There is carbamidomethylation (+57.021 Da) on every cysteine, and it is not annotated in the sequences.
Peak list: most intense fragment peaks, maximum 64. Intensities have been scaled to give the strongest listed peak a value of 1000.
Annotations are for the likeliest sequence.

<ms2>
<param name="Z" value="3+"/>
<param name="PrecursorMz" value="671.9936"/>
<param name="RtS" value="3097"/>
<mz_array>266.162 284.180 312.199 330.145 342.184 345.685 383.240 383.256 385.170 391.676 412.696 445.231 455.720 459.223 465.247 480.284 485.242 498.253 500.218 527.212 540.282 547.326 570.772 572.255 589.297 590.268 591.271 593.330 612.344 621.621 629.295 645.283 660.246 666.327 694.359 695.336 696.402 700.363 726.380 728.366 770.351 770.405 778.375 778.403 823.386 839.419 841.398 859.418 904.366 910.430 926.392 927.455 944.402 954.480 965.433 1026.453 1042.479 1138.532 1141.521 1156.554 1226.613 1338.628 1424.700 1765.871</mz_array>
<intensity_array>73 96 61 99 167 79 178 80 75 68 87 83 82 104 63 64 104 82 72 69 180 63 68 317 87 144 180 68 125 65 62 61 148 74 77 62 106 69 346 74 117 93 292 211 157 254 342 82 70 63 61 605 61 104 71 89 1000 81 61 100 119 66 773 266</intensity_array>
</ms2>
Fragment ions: 383.240 = y(3) +VHK, 726.380 = y(6) +DEV, 927.455 = y(8) +SN, 1042.479 = y(9) +D, 1226.613 = y(11) +AI, 1424.700 = y(13) +PT, 778.375 = y(14)++ +M, 1765.871 = y(16) +PI, 589.297 = y(16)+++, 459.223 = b(4), 590.268 = b(5) +M, 266.162 = y(2)-H2O, 823.386 = y(7)-NH3, 910.430 = y(8)-NH3, 455.720 = y(8)-NH3++, 1138.532 = y(10)-NH3, 572.255 = b(5)-H2O, 770.351 = b(7)-H2O, 841.398 = b(8)-H2O, 954.480 = b(9)-H2O, 342.184 = internal PIM, 465.247 = internal EVVH, 498.253 = internal PTAID, 540.282 = internal PIMPT
Possible sequences:
1. M(ox)TPIMPTAIDSNDEVVHK: 0.98
Modifications: oxidation on M1 | Formula: C85H140N22O30S2 | Calculated mass: 2012.9547 Da | Precursor mass error: +2.1 ppm | Intensity explained: 62% | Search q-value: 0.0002

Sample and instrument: Proteolytic enzyme: trypsin. The instrument was timsTOF Pro.